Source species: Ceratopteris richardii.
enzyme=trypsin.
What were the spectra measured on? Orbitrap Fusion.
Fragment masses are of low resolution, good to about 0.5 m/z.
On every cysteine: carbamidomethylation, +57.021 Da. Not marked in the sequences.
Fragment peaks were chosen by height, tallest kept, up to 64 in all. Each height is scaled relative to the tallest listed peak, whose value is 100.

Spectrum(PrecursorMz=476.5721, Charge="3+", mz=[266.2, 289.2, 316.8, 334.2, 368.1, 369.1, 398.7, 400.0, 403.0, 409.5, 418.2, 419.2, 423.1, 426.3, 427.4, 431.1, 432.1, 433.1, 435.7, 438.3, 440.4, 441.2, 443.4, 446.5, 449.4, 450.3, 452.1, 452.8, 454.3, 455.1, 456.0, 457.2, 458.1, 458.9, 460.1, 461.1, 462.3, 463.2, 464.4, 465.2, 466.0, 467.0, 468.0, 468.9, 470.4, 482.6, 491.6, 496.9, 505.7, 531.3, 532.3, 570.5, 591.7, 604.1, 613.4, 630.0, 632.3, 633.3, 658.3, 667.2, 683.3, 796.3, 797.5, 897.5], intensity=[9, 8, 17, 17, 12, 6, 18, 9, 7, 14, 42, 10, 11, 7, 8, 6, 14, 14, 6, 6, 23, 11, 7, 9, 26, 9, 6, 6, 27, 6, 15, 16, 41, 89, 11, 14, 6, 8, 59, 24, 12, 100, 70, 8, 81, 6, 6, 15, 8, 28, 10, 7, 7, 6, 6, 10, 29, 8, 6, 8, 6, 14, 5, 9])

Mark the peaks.
  266.2 y5++
  289.2 y3+
  316.8 y6++
  334.2 b6++
  398.7 b7++
  418.2 y4+
  419.2 y4+ 13C
  440.4 b8-H2O++
  449.4 b8++
  470.4 p-H2O+++
  496.9 b9-H2O++
  505.7 b9++
  531.3 y5+
  532.3 y5+ 13C
  570.5 b10++
  632.3 y6+
  633.3 y6+ 13C
  667.2 b6+
  796.3 b7+
  797.5 b7+ 13C
  897.5 b8+

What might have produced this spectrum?
LAHETDETIEAAK (0.99)

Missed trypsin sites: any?
The peptide contains none.

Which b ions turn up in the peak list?
b6, b7, b8, b9 and b10.

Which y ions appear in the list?
y3, y4, y5 and y6.